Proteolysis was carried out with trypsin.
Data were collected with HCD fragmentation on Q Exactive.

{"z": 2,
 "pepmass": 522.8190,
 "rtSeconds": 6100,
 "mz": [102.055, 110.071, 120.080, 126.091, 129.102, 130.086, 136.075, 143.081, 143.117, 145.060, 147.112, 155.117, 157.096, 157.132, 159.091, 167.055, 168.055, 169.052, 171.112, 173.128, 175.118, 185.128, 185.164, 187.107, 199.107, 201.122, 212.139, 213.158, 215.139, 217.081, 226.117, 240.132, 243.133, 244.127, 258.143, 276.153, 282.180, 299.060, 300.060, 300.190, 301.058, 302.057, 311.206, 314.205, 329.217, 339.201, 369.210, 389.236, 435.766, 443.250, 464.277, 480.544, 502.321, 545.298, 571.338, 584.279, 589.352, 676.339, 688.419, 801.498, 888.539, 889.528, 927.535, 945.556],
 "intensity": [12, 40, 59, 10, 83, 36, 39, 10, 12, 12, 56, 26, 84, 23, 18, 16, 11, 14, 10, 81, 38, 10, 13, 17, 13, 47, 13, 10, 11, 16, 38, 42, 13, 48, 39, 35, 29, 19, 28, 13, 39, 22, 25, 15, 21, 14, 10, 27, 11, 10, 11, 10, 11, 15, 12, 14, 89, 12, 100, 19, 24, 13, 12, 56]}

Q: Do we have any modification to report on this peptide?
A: No.

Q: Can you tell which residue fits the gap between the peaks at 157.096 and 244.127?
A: Taking the difference yields 87.031, in agreement with serine (S), residue mass 87.032.

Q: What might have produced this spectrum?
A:
* VGSLVSLLEK (99%)

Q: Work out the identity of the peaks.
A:
102.055 → E immonium
129.102 → a2
130.086 → y1-NH3
145.060 → int GS
147.112 → y1
157.096 → b2
173.128 → int SL-CO
185.164 → int LV-CO
187.107 → int VS
201.122 → int SL
213.158 → int LV
215.139 → int LE-CO
226.117 → b3-H2O
243.133 → int LE
244.127 → b3
258.143 → y2-H2O
276.153 → y2
282.180 → int SLV-H2O
300.190 → int SLV
314.205 → int SLL
339.201 → b4-H2O
389.236 → y3
435.766 → y8-H2O++
443.250 → int SLLE
464.277 → y9-H2O++
502.321 → y4
571.338 → y5-H2O
589.352 → y5
688.419 → y6
801.498 → y7
888.539 → y8
945.556 → y9

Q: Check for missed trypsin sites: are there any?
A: It has none.

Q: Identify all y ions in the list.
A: y1, y2, y3, y4, y5, y6, y7, y8 and y9.

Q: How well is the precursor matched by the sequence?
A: From the calculated m/z, 522.8186, an error of +0.8 ppm follows.

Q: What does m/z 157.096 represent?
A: The peak at m/z 157.096 belongs to b2, i.e. the first 2 residues (VG), charge 1+.